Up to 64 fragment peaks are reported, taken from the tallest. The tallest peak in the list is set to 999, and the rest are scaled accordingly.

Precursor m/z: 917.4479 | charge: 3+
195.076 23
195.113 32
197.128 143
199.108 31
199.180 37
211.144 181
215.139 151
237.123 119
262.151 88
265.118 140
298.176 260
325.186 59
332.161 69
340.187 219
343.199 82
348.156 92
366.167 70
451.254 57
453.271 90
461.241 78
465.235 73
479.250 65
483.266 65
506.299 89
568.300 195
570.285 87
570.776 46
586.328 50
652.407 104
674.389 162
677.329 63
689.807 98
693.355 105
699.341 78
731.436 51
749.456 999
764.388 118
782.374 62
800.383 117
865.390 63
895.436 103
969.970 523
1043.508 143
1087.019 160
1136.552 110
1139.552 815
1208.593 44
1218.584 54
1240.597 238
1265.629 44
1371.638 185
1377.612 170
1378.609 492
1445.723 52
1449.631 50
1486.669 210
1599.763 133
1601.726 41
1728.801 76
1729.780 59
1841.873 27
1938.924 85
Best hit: ITTYVSFPLELDMTPFMASSKESR
Conf.: 0.99
Molecular formula: C123H192N28O39S2
Monoisotopic mass: 2749.3343 Da
Bonds covered: 16 of 23
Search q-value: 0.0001
Protein's organism: Mus musculus
Neutral mass: 2749.322 Da
Residues the ladder does not order: I1-T2, T3-Y4, P15-F16, S19-E22, S23-R24
Explained peaks: 197.128 = b2-H2O, 199.108 = TP internal, 211.144 = PL internal, 215.139 = b2, 237.123 = TY-CO internal, 262.151 = y2, 265.118 = TY internal, 298.176 = b3-H2O, 332.161 = SFP internal, 340.187 = PLE internal, 348.156 = TTY-H2O internal, 366.167 = TTY internal, 451.254 = a4, 453.271 = PLEL internal, 461.241 = b4-H2O, 465.235 = TTYV internal, 479.250 = b4, 568.300 = PLELD internal, 570.285 = y10++, 677.329 = y12-H2O++, 693.355 = y6, 699.341 = PLELDM internal, 764.388 = y7, 800.383 = y14++, 895.436 = y8, 969.970 = y17++, 1043.508 = y18++, 1087.019 = y19++, 1136.552 = y20++, 1139.552 = y10, 1240.597 = y11, 1371.638 = y12, 1486.669 = y13, 1599.763 = y14, 1728.801 = y15, 1841.873 = y16, 1938.924 = y17

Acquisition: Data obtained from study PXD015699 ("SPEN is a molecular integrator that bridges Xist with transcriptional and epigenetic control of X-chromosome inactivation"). Origin (species): Mus musculus. Conditions of this sample: material: nuclear extract; extract: GFP-trap immunoprecipitate. Digest: trypsin. Fragmentation was carried out by HCD, with Q Exactive HF-X as the instrument.